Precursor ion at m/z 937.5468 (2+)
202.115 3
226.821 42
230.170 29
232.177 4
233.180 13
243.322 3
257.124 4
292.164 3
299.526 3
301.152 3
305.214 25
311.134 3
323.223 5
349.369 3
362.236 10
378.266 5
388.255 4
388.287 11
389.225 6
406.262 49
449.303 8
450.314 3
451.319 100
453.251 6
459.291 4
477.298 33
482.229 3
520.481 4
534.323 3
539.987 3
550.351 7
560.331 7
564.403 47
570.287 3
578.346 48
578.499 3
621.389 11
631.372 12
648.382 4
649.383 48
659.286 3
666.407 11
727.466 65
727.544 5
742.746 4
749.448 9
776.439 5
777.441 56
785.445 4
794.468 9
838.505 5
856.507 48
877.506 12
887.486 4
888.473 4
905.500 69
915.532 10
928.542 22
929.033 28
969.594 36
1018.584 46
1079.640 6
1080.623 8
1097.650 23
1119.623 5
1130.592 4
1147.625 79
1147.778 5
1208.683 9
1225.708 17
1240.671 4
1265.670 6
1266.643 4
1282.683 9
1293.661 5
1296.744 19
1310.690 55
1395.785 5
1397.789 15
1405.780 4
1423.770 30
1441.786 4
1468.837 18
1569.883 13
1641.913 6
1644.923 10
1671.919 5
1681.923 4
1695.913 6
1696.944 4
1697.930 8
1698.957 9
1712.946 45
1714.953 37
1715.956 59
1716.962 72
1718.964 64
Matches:
1. (tmtpro)-TATAQQLEYLK(tmtpro) [secure]
Mods: a TMTpro tag on the N-terminus and a TMTpro tag on K11
Formula: C72[13C]14H142N16[15N]4O25
Precursor mass error: -0.8 ppm
Bond coverage: 10 of 10
Precursor neutral mass: 1873.079 Da
Residues whose order the peaks leave open: none
Ion assignments:
257.124 int(QQ)
301.152 int(TAQ)
305.214 intact tag
378.266 a1
406.262 b1
449.303 a2
451.319 y1
459.291 b2-18
477.298 b2
550.351 a3
560.331 b3-18
564.403 y2
578.346 b3
621.389 a4
631.372 b4-18
649.383 b4
727.466 y3
749.448 a5
777.441 b5
838.505 y4-18
856.507 y4
877.506 a6
887.486 b6-18
888.473 b6-17
905.500 b6
928.542 precursor-18^2
929.033 precursor-17^2
969.594 y5
1018.584 b7
1079.640 y6-18
1080.623 y6-17
1097.650 y6
1130.592 b8-17
1147.625 b8
1208.683 y7-17
1225.708 y7
1293.661 b9-17
1296.744 y8
1310.690 b9
1395.785 a10
1397.789 y9
1423.770 b10
1468.837 y10

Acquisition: Cleavage enzyme: trypsin. Measurements were performed with Orbitrap Fusion Lumos as the instrument.